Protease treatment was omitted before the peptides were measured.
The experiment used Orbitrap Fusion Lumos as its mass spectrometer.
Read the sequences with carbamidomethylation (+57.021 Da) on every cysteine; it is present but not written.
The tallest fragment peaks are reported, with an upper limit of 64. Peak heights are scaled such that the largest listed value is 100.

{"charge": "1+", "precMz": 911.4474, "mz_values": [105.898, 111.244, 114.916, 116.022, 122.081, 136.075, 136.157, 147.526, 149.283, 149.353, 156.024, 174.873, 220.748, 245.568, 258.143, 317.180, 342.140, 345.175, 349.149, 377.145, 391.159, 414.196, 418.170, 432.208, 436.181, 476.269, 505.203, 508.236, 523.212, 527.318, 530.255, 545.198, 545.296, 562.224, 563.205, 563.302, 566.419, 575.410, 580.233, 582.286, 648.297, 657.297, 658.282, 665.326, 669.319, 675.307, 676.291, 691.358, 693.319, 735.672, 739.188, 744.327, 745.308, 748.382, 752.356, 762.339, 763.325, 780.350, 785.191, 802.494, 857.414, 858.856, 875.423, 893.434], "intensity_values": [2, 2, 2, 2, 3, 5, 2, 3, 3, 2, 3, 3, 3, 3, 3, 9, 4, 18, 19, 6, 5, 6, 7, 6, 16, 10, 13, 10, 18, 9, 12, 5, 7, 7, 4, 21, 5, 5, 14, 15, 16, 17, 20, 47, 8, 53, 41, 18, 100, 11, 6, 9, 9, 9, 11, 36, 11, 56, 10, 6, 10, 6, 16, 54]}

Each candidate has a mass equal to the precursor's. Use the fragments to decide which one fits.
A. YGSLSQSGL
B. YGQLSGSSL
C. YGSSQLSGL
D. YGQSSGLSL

Option D.

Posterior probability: 0.99
Matched peaks: y5 = 476.269, y6 = 563.302, y7 = 691.358, y8 = 748.382, b3 = 349.149, b4 = 436.181, b5 = 523.212, b6 = 580.233, b7 = 693.319, b8 = 780.350, y6-H2O = 545.296, b4-H2O = 418.170, b5-H2O = 505.203, b6-H2O = 562.224, b6-NH3 = 563.205, b7-H2O = 675.307, b7-NH3 = 676.291, b8-H2O = 762.339, b8-NH3 = 763.325, a7 = 665.326, a8 = 752.356, p-H2O = 893.434, int SGL = 258.143, int SSGL = 345.175, Imm-Y = 136.075